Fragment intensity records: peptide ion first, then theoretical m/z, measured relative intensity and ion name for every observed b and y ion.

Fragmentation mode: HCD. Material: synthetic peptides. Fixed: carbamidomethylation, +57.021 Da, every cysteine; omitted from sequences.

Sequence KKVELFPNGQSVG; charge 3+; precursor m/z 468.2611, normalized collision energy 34
(129.10,69) <b2^2+>
(175.11,42) <y2>
(257.20,18) <b2>
(299.70,6) <b5^2+>
(356.27,9) <b3>
(373.23,17) <b6^2+>
(421.76,22) <b7^2+>
(478.78,22) <b8^2+>
(485.31,20) <b4>
(507.29,47) <b9^2+>
(571.32,20) <b10^2+>
(598.39,50) <b5>
(614.84,19) <b11^2+>
(745.46,100) <b6>
(956.56,13) <b8>
(1013.58,10) <b9>

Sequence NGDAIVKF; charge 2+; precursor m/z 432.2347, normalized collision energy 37
(166.09,30) <y1>
(172.07,32) <b2>
(253.67,1) <y4^2+>
(287.10,23) <b3>
(294.18,100) <y2>
(358.14,19) <b4>
(393.25,39) <y3>
(471.22,1) <b5>
(506.33,8) <y4>
(577.37,10) <y5>
(692.40,1) <y6>
(749.42,5) <y7>

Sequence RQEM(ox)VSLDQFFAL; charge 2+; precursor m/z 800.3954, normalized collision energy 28
(132.10,10) <y1>
(203.14,28) <y2>
(285.17,4) <b2>
(350.21,13) <y3>
(374.18,9) <b6^2+>
(414.21,6) <b3>
(430.72,6) <b7^2+>
(488.23,37) <b8^2+>
(552.26,47) <b9^2+>
(561.24,15) <b4>
(625.33,1) <y5>
(625.80,100) <b10^2+>
(660.31,48) <b5>
(699.33,8) <b11^2+>
(734.85,3) <b12^2+>
(747.35,26) <b6>
(860.43,36) <b7>
(975.46,38) <b8>
(1103.52,88) <b9>
(1186.58,12) <y10>
(1250.58,66) <b10>
(1397.65,10) <b11>
(1468.69,2) <b12>

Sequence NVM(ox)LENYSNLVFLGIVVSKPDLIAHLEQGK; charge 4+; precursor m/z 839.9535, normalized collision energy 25
(147.11,14) <y1>
(214.12,26) <b2>
(332.19,10) <y3>
(361.15,61) <b3>
(461.24,9) <y4>
(474.24,13) <b4>
(603.28,18) <b5>
(610.84,11) <y11^2+>
(639.71,8) <y18^3+>
(674.88,11) <y12^2+>
(688.73,16) <y19^3+>
(711.38,10) <y6>
(718.40,19) <y13^2+>
(767.93,33) <y14^2+>
(782.42,20) <y7>
(817.47,36) <y15^2+>
(874.01,16) <y16^2+>
(902.52,100) <y17^2+>
(918.84,12) <y25^3+>
(959.06,43) <y18^2+>
(1032.60,98) <y19^2+>
(1048.57,16) <y28^3+>
(1069.07,9) <b19^2+>
(1082.13,39) <y20^2+>
(1117.60,9) <b20^2+>
(1194.55,18) <b10>
(1220.66,25) <y11>
(1239.21,15) <y23^2+>
(1435.79,9) <y13>

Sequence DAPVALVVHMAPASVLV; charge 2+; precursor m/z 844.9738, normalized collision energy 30
(118.09,1) <y1>
(187.07,2) <b2>
(231.17,46) <y2>
(284.12,7) <b3>
(330.24,2) <y3>
(383.19,8) <b4>
(417.27,1) <y4>
(451.76,2) <b9^2+>
(454.23,13) <b5>
(517.28,3) <b10^2+>
(552.80,13) <b11^2+>
(567.31,13) <b6>
(585.36,35) <y6>
(601.32,8) <b12^2+>
(636.84,9) <b13^2+>
(656.40,2) <y7>
(666.38,10) <b7>
(680.36,9) <b14^2+>
(729.89,3) <b15^2+>
(765.45,7) <b8>
(786.43,2) <b16^2+>
(902.51,8) <b9>
(924.50,2) <y9>
(1023.57,3) <y10>
(1033.55,15) <b10>
(1104.59,100) <b11>
(1122.63,3) <y11>
(1235.72,2) <y12>
(1272.68,7) <b13>
(1306.76,2) <y13>
(1359.71,7) <b14>
(1458.78,5) <b15>

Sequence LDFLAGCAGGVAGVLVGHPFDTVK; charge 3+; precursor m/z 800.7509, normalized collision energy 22
(147.11,5) <y1>
(229.12,6) <b2>
(347.23,2) <y3>
(376.19,41) <b3>
(489.27,17) <b4>
(560.31,29) <b5>
(634.85,3) <y12^2+>
(670.37,3) <y13^2+>
(706.38,3) <y6>
(748.42,6) <y15^2+>
(776.93,24) <y16^2+>
(812.45,21) <y17^2+>
(892.46,23) <y18^2+>
(900.46,8) <y8>
(920.97,100) <y19^2+>
(956.49,83) <y20^2+>
(1013.03,12) <y21^2+>
(1144.08,3) <y23^2+>

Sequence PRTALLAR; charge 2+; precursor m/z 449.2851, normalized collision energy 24
(175.12,100) <y1>
(254.16,45) <b2>
(359.24,5) <y3>
(400.76,17) <y7^2+>
(539.33,23) <b5>
(543.36,7) <y5>
(644.41,74) <y6>
(652.41,47) <b6>
(723.45,86) <b7>

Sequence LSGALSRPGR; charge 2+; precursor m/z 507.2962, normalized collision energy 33
(175.12,87) <y1>
(201.12,40) <b2>
(258.14,19) <b3>
(329.19,79) <y3>
(378.73,10) <y7^2+>
(407.24,33) <y8^2+>
(450.75,100) <y9^2+>
(485.29,9) <y4>

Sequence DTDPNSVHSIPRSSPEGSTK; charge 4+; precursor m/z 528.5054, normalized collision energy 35
(147.11,42) <y1>
(217.08,42) <b2>
(248.16,10) <y2>
(332.11,4) <b3>
(335.19,3) <y3>
(392.21,10) <y4>
(461.57,11) <y13^3+>
(474.74,2) <y9^2+>
(494.60,2) <y14^3+>
(521.26,2) <y5>
(523.27,37) <y10^2+>
(523.61,14) <y15^3+>
(561.62,14) <y16^3+>
(579.81,5) <y11^2+>
(593.97,100) <y17^3+>
(618.31,4) <y6>
(623.33,29) <y12^2+>
(632.31,22) <y18^3+>
(660.32,2) <b12^2+>
(691.85,46) <y13^2+>
(741.39,10) <y14^2+>
(784.90,21) <y15^2+>
(841.93,16) <y16^2+>
(1045.53,4) <y10>